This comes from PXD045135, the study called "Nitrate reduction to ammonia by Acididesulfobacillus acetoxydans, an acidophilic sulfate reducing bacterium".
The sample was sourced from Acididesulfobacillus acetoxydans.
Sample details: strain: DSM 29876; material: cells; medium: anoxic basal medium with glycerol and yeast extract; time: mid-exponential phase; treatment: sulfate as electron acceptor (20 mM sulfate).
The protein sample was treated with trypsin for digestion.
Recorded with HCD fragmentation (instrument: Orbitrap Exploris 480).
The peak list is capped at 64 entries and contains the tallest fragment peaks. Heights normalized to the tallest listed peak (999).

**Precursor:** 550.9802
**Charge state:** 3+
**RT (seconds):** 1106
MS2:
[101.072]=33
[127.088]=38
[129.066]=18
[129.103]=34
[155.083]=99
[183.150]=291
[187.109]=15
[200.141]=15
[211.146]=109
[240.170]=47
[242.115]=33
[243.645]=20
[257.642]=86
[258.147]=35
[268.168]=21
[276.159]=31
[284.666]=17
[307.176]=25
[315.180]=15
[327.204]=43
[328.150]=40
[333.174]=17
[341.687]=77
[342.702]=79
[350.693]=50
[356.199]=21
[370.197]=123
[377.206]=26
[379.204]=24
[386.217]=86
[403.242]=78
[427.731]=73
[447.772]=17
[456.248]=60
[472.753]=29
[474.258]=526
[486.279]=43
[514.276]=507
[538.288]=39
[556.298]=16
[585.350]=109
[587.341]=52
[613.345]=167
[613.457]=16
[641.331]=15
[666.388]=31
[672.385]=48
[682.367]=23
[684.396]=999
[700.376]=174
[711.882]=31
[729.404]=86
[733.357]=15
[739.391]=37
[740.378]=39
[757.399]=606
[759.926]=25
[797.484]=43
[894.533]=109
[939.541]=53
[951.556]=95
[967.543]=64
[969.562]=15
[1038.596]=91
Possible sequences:
1. RTGAQVSGPIPLPTEK (very strong)
Modified residues: none; Formula: C72H123N21O23; Calculated monoisotopic mass: 1649.9101 Da; Share of listed intensity explained: 93%; Protein's organism: Acididesulfobacillus acetoxydans
Labelled peaks: 101.072 (imm(Q)), 127.088 (internal GP-CO), 129.066 (internal GA), 129.103 (y1-H2O+), 155.083 (internal GP), 183.150 (internal PI-CO), 187.109 (internal VS), 211.146 (internal PI), 242.115 (internal SGP), 257.642 (b5++), 258.147 (y2-H2O+), 268.168 (internal GPI), 276.159 (y2+), 307.176 (b6++), 315.180 (b3+), 328.150 (internal PTE), 341.687 (b7-H2O++), 342.702 (y6++), 350.693 (b7++), 370.197 (b8-H2O++), 377.206 (y3+), 379.204 (b8++), 386.217 (b4+), 427.731 (b9++), 447.772 (y8++), 456.248 (y4-H2O+), 474.258 (y4+), 486.279 (a5+), 514.276 (b5+), 538.288 (internal PLPTE), 585.350 (a6+), 587.341 (y5+), 613.345 (b6+), 666.388 (y6-H2O+), 672.385 (a7+), 682.367 (b7-H2O+), 684.396 (y6+), 700.376 (b7+), 729.404 (a8+), 739.391 (b8-H2O+), 740.378 (b8-NH3+), 757.399 (b8+), 797.484 (y7+), 894.533 (y8+), 939.541 (a10+), 951.556 (y9+), 967.543 (b10+), 1038.596 (y10+)